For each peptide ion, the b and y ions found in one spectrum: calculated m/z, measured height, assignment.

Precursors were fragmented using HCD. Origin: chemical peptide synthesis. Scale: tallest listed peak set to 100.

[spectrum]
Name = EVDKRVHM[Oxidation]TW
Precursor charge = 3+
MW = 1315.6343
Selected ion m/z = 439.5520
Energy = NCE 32
(205.097, 100%) y(1)
(306.145, 51%) y(2)
(432.738, 40%) b(7)^2+
(544.769, 40%) y(8)^2+
(556.779, 32%) b(9)^2+
(506.256, 30%) b(8)^2+
(487.255, 25%) y(7)^2+
(594.303, 13%) y(9)^2+
(229.118, 11%) b(2)
(864.469, 8%) b(7)
(344.145, 4%) b(3)
(628.341, 4%) b(5)
(727.410, 4%) b(6)

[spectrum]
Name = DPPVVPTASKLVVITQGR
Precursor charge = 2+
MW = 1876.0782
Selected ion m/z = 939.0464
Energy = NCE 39
(1369.816, 100%) y(13)
(310.140, 58%) b(3)
(409.208, 36%) b(4)
(213.087, 31%) b(2)
(175.119, 20%) y(1)
(772.468, 15%) y(7)
(885.552, 14%) y(8)
(1100.679, 14%) y(10)
(508.277, 13%) b(5)
(673.399, 9%) y(6)
(461.247, 7%) y(4)
(1171.716, 7%) y(11)
(1013.647, 6%) y(9)
(1468.885, 6%) y(14)
(574.331, 5%) y(5)
(881.533, 5%) y(17)^2+
(1272.763, 5%) y(12)
(1665.006, 5%) y(16)
(232.140, 4%) y(2)
(360.199, 4%) y(3)

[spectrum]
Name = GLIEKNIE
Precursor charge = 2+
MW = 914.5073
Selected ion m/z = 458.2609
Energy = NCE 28
(632.325, 100%) y(5)
(745.409, 73%) y(6)
(503.282, 47%) y(4)
(148.060, 45%) y(1)
(373.208, 43%) y(6)^2+
(171.113, 42%) b(2)
(655.377, 33%) b(6)
(768.461, 14%) b(7)
(284.197, 11%) b(3)
(541.334, 9%) b(5)
(413.239, 8%) b(4)
(261.145, 6%) y(2)
(375.187, 6%) y(3)

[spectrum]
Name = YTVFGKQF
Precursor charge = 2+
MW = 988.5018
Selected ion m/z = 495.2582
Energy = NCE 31
(626.330, 100%) y(5)
(265.118, 77%) b(2)
(725.398, 67%) y(6)
(479.261, 57%) y(4)
(294.145, 30%) y(2)
(422.240, 27%) y(3)
(826.446, 24%) y(7)
(166.086, 21%) y(1)
(824.430, 8%) b(7)
(240.134, 4%) y(4)^2+
(313.668, 4%) y(5)^2+
(364.187, 3%) b(3)

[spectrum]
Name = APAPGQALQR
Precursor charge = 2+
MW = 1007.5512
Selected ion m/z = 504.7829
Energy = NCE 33
(769.432, 100%) y(7)
(385.219, 73%) y(7)^2+
(169.097, 46%) b(2)
(840.469, 36%) y(8)
(672.379, 29%) y(6)
(240.134, 17%) b(3)
(487.299, 12%) y(4)
(469.264, 10%) y(9)^2+
(615.357, 8%) y(5)
(175.119, 6%) y(1)
(420.738, 6%) y(8)^2+
(416.262, 5%) y(3)
(303.178, 4%) y(2)
(937.521, 4%) y(9)

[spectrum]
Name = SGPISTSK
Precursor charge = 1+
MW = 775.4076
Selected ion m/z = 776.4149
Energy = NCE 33
(422.225, 100%) y(4)
(242.114, 60%) b(3)
(335.193, 45%) y(3)
(632.361, 41%) y(6)
(234.145, 23%) y(2)
(355.198, 23%) b(4)
(442.230, 16%) b(5)
(147.113, 11%) y(1)
(689.383, 10%) y(7)
(543.277, 5%) b(6)
(535.309, 4%) y(5)
(630.309, 3%) b(7)

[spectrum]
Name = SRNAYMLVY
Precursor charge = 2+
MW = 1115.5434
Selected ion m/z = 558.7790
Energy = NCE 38
(723.324, 100%) b(6)
(836.408, 74%) b(7)
(182.081, 37%) y(1)
(592.284, 37%) b(5)
(281.150, 11%) y(2)
(935.477, 9%) b(8)
(429.220, 6%) b(4)
(244.140, 3%) b(2)
(296.646, 2%) b(5)^2+
(358.183, 2%) b(3)
(362.166, 1%) b(6)^2+